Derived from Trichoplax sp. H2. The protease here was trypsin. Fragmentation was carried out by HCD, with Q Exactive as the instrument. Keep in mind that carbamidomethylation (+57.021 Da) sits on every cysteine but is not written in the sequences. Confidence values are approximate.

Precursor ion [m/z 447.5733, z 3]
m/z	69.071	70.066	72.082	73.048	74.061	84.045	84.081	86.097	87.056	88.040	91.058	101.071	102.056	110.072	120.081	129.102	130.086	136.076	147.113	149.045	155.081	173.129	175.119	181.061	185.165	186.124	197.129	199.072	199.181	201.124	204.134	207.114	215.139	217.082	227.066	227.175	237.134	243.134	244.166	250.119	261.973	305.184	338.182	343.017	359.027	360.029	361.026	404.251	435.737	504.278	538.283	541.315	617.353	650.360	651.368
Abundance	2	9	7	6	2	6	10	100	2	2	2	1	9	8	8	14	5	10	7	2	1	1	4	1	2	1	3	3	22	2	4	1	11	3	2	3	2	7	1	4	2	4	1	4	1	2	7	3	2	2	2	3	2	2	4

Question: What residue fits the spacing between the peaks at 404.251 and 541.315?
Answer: The step is 137.064; histidine (H) has residue mass 137.059 and matches it.

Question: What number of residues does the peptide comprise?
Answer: Its length is 12 residues.

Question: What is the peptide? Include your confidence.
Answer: LIEDSELHVTGK - 0.99

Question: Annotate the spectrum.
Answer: 86.097 immonium L/I, 199.181 a2+, 129.102 y1-H2O+, 215.139 int(IE-CO), 84.081 immonium K-NH3, 102.056 immonium E, 110.072 immonium H, 243.134 int(IE), 72.082 immonium V, 147.113 y1+, 84.045 immonium E-H2O, 130.086 y1-NH3+, 204.134 y2+, 305.184 y3+, 217.082 int(SE), 227.175 b2+, 199.072 int(SE-H2O), 404.251 y4+, 541.315 y5+, 88.040 immonium D, 435.737 y8++, 74.061 y1++, 201.124 int(VT), 237.134 int(HV), 186.124 y2-H2O+, 338.182 int(HVT), 173.129 int(VT-CO)

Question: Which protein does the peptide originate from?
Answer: Ran-GTPase activating protein 1 C-terminal domain-containing protein (TRIADDRAFT_56415, B3RY26, Trichoplax adhaerens), residues 392 to 403.